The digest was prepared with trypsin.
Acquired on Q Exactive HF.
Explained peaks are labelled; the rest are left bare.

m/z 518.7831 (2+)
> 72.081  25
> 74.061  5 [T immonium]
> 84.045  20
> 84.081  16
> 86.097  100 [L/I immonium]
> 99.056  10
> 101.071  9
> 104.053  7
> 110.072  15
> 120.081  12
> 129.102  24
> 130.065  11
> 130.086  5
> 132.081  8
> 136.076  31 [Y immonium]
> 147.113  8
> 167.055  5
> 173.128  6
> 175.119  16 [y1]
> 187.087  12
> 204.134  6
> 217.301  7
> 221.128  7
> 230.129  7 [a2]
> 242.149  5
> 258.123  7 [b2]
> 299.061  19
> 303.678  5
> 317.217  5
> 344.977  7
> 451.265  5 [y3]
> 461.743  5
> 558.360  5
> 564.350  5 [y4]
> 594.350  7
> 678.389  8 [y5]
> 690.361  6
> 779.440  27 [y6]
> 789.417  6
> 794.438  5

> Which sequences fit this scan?
#1 AWTNLYLR, probability 99%

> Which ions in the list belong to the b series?
b2.